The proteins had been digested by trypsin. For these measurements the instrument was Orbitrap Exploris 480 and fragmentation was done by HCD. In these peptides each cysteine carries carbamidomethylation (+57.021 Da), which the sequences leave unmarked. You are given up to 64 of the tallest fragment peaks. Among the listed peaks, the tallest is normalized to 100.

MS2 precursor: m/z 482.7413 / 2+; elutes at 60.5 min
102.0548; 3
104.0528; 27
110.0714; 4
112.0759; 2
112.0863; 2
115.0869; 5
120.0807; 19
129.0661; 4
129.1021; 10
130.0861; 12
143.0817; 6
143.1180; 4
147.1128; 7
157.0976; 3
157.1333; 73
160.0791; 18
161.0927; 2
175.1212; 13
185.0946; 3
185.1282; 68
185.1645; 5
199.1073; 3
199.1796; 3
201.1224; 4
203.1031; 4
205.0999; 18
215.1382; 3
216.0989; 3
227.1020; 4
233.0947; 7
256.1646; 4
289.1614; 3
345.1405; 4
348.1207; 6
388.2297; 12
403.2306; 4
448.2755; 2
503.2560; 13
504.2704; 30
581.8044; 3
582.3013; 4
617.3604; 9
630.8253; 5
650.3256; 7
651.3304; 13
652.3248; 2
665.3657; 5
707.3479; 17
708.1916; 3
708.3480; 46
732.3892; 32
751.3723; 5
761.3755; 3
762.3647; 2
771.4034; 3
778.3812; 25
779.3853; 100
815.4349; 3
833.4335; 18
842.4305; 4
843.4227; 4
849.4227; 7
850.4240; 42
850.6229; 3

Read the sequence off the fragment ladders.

Precursor at m/z 482.7413 and 2+, hence neutral mass 963.468 Da.

y fragments, read from the C-terminus, starting with one water and one proton (19.018):
y1 175.1212: +156.1034 = R
y3 403.2306: +228.1094 = a gap that fits D + L/I, or E + V, or M + P (order open)
y4 504.2704: +101.0398 = T
y5 617.3604: +113.0900 = L/I
y6 732.3892: +115.0288 = D
y7 833.4335: +101.0443 = T
Gap from the last y ion to MH+: 131.04 = M

For the b series, read from the N-terminus and start from a proton (1.007):
b2 233.0947: +232.0874 = a gap that fits M + T (order open)
b3 348.1207: +115.0260 = D

Partial sequence: MTDLT(228.1094 Da)R. L is written for L/I.

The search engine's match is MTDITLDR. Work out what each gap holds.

228.1094 = LD (calculated 228.111)
Its calculated mass is 963.470 Da, and the precursor gives 963.468.

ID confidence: 98%
Labelled peaks: 104.0528 imm. M, 112.0863 imm. R-NH3, 175.1212 y1, 205.0999 a2, 233.0947 b2, 348.1207 b3, 403.2306 y3, 504.2704 y4, 617.3604 y5, 732.3892 y6, 815.4349 y7-H2O, 833.4335 y7
Likely interfering peptide: LAAGFDVNR (2+, m/z 481.76): 185.1282 b2, 256.1646 b3, 289.1614 y2, 388.2297 y3, 503.2560 y4, 650.3256 y5, 707.3479 y6, 778.3812 y7, 849.4227 y8